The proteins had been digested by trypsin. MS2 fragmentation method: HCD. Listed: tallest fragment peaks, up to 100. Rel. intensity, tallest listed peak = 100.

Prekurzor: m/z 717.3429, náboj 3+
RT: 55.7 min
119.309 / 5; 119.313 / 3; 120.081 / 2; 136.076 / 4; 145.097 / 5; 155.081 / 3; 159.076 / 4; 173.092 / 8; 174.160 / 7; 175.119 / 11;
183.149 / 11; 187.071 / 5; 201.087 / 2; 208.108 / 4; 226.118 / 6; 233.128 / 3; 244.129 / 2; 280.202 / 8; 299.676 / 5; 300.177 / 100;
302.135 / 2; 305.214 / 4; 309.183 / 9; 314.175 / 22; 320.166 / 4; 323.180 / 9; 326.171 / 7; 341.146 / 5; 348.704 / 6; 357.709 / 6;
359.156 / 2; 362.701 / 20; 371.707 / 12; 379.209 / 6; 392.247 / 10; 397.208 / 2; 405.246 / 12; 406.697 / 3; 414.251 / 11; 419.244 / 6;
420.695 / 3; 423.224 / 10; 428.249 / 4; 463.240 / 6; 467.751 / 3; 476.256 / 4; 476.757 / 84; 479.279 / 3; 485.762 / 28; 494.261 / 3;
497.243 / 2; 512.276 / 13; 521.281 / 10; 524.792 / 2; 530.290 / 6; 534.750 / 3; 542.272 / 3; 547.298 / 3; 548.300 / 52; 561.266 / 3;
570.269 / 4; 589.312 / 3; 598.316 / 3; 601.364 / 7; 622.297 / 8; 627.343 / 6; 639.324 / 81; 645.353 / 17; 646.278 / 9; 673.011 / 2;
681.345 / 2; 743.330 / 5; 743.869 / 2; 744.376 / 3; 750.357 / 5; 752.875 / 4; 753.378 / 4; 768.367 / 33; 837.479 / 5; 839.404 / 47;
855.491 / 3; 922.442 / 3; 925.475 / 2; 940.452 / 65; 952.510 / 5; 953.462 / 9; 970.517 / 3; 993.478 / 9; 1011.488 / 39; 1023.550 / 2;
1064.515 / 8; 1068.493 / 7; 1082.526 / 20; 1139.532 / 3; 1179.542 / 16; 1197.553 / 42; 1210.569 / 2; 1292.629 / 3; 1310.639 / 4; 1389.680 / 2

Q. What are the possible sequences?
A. [+304.2071]-SSS[+79.9663]PPIDAATAEPYGFR (95%)

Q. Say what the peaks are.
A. immonium F at 120.081 | immonium Y at 136.076 | internal AT-28 at 145.097 | internal AT-18 at 155.081 | internal DA-28 at 159.076 | internal AT at 173.092 | y1 at 175.119 | internal DA at 187.071 | internal AE at 201.087 | internal AAT-18 at 226.118 | internal AAT at 244.129 | internal TAE at 302.135 | tag ion at 305.214 | y5(2+) at 320.166 | internal PID at 326.171 | internal DAAT at 359.156 | y3 at 379.209 | b1 at 392.247 | internal PIDA at 397.208 | internal PPID at 423.224 | b2 at 479.279 | internal PPIDA at 494.261 | y9-18(2+) at 497.243 | y4 at 542.272 | b3-98 at 548.300 | y5-17 at 622.297 | y5 at 639.324 | b4-98 at 645.353 | b3 at 646.278 | b4 at 743.330 | y14-18(2+) at 743.869 | y14-18(2+) iso1 at 744.376 | y6-18 at 750.357 | y14(2+) at 752.875 | y14(2+) iso1 at 753.378 | y6 at 768.367 | y7 at 839.404 | b6-98 at 855.491 | y8-18 at 922.442 | a6 at 925.475 | y8 at 940.452 | b6 at 953.462 | b7-98 at 970.517 | y9-18 at 993.478 | y9 at 1011.488 | y10-18 at 1064.515 | b7 at 1068.493 | y10 at 1082.526 | b8 at 1139.532 | y11-18 at 1179.542 | y11 at 1197.553 | b9 at 1210.569 | y12-18 at 1292.629 | y12 at 1310.639 | y13-18 at 1389.680